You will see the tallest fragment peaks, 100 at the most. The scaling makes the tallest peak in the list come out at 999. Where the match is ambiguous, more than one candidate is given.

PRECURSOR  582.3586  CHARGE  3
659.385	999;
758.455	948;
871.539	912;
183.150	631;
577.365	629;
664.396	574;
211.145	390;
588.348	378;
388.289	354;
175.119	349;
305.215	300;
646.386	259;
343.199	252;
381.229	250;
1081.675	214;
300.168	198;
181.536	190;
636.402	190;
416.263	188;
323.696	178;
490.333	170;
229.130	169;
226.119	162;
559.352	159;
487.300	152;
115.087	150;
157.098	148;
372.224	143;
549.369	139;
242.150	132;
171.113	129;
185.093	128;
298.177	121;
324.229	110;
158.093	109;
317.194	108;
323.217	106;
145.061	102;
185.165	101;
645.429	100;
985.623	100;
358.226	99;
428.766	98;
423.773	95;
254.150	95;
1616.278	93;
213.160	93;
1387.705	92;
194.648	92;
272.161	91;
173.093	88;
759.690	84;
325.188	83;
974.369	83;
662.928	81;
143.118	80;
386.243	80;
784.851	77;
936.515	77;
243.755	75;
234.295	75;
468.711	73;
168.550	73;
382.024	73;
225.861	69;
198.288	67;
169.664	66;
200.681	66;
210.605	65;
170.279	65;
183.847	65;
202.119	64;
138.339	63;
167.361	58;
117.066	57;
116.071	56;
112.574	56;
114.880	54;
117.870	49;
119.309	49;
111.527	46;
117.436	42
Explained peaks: y1 (175.119); y3 (317.194); y4 (416.263); y5 (487.300); y6 (588.348); y7 (659.385); y8 (758.455); y9 (871.539); y11 (1081.675); b2 (145.061); b3 (577.365); b4 (664.396); b5 2+ (381.229); y1-NH3 (158.093); y2-NH3 (229.130); y3-NH3 (300.168); b3-H2O (559.352); b4-H2O (646.386); b4-H2O 2+ (323.696); b5-H2O 2+ (372.224); b6-H2O 2+ (428.766); a2 (117.066); a3 (549.369); a4 (636.402); int. VA-CO (143.118); int. SP-CO (157.098); int. VA (171.113); int. AT (173.093); int. PI-CO (183.150); int. SP (185.093); int. LV-CO (185.165); int. PI (211.145); int. LV (213.160); int. AVA (242.150); int. VAT-H2O (254.150); int. VAT (272.161); int. SPI (298.177); int. PIL (324.229); int. VATA (343.199); int. GK[+304.2071] (490.333); tag ion (305.215)
Putative peptide: SGK[+304.2071]SPILVATAVAAR (firm)
PTMs: a TMTpro tag on K3
Elemental formula: C71[13C]7H138N20[15N]2O22
Calculated monoisotopic mass: 1744.0532 Da
Mass error: +0.5 ppm
Explained intensity: 75%
Bond coverage: 12 of 14
Neutral mass: 1744.054 Da
Residues whose order the peaks leave open: S1-G2

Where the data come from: Organism of origin: Mus musculus. Experimental condition: strain: Ts65Dn x B6C3F1 offspring; material: cerebral cortex synaptic fraction; extract: Triton-insoluble synaptic fraction. Protein digestion was performed with trypsin. Instrument | Orbitrap Fusion.